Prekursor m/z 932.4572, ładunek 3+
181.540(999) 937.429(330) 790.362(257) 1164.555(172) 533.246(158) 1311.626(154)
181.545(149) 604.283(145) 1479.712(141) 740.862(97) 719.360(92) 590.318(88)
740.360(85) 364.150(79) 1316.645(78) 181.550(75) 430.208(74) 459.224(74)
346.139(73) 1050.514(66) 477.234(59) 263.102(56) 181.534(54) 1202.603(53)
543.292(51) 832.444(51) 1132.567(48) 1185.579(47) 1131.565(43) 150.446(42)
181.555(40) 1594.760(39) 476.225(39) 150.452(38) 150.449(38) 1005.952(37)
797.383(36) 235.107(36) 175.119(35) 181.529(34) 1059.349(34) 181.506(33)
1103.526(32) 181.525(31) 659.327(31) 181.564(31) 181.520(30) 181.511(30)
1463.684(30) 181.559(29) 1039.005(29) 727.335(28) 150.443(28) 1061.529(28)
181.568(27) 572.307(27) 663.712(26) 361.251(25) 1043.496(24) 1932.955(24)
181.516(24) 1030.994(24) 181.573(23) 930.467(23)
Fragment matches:
y(1) 175.119
y(3) 476.225
y(4) 533.246
y(5) 604.283
y(6) 790.362
y(7) 937.429
y(8) 1050.514
y(9) 1164.555
y(10) 1311.626
y(12) 1479.712
y(12)^2 740.360
y(13)^2 797.383
y(18)^2 1039.005
y(19)^2 1103.526
b(2) 263.102
b(3) 364.150
b(4) 477.234
b(5) 590.318
b(6) 719.360
b(7) 832.444
b(10) 1131.565
b(11) 1202.603
b(12) 1316.645
b(3)-H2O 346.139
b(4)-H2O 459.224
b(5)-H2O 572.307
b(9)-NH3 1043.496
b(11)-NH3 1185.579
a(2) 235.107
internal NPAF 430.208
internal PAFNL 543.292
y(12)^2+i 740.862
b(10)+i 1132.567
Top candidate: DFTLLELNNAANPAFNLFWAGWDR (confidence 0.99)
Chemical formula: C131H183N33O36
Calculated monoisotopic mass: 2794.3503 Da
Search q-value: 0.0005
Protein match: Protease 1 (P15636)
Location: 318-341
Taxon: Achromobacter lyticus
Neutral mass: 2794.350 Da
Residues the ladder does not order: D1-F2, N8-A10, P13-A14, W22-D23

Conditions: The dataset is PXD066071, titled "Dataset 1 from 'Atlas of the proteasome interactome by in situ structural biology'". The biological source of the sample is Homo sapiens. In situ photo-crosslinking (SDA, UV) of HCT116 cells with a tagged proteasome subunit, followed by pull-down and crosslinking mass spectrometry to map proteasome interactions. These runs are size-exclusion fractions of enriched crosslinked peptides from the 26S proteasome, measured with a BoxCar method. The sample: treatment: in situ SDA crosslinking with UV; fraction: SEC fraction 6. Protease: trypsin. The data come from Orbitrap Eclipse.